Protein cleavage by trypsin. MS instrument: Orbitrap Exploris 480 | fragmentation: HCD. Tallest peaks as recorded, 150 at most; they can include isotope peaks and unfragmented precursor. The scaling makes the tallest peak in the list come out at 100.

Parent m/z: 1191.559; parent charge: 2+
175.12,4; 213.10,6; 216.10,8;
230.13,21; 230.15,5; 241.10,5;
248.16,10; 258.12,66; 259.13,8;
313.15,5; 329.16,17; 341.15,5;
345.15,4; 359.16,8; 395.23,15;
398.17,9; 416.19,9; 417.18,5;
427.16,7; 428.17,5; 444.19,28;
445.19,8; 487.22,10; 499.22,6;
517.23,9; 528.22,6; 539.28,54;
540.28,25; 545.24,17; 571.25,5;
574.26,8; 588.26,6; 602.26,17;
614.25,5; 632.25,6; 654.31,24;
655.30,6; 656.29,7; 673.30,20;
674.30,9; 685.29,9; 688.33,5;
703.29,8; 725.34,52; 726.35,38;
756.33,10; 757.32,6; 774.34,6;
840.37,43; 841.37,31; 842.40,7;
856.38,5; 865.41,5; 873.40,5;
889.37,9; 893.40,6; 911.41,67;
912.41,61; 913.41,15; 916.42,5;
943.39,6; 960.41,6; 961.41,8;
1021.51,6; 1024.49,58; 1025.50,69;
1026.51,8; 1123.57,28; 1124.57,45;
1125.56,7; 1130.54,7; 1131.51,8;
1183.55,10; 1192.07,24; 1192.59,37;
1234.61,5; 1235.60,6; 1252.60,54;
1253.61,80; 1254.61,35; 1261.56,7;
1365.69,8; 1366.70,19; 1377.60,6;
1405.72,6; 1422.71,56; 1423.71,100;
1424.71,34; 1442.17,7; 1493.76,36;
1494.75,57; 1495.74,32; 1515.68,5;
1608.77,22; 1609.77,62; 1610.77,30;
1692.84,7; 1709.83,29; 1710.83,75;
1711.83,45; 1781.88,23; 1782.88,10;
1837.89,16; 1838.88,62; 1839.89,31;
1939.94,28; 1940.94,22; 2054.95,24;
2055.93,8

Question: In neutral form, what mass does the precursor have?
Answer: The m/z less the proton mass (1.00728), all multiplied by 2, is 2381.103 Da.

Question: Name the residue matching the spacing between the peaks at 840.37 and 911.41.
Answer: A gap of 71.04 fits alanine (A), residue mass 71.04.

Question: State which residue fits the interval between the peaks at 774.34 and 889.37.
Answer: It works out to 115.03, which fits aspartate (D) (residue mass 115.03).

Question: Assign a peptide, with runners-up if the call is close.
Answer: WAADTGATDAGIEVLADADGSFTK (confident, 99%)

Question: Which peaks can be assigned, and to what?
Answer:
230.13  a2
230.15  y2-H2O
248.16  y2
258.12  b2
259.13  b2 13C
329.16  b3
359.16  internal-AADT
395.23  y3
444.19  b4
445.19  b4 13C
539.28  y5
540.28  y5 13C
545.24  b5
574.26  a6
602.26  b6
654.31  y6
673.30  b7
674.30  b7 13C
725.34  y7
726.35  y7 13C
756.33  b8-H2O
774.34  b8
840.37  y8
841.37  y8 13C
889.37  b9
893.40  y9-H2O
911.41  y9
912.41  y9 13C
913.41  y9 13C2
960.41  b10
1024.49  y10
1025.50  y10 13C
1026.51  y10 13C2
1123.57  y11
1234.61  y12-H2O
1235.60  y12-H2O 13C
1252.60  y12
1253.61  y12 13C
1254.61  y12 13C2
1365.69  y13
1422.71  y14
1493.76  y15
1608.77  y16
1709.83  y17
1837.89  y19

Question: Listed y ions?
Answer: y2, y3, y5, y6, y7, y8, y9, y10, y11, y12, y13, y14, y15, y16, y17 and y19.

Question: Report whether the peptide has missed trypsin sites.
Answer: None.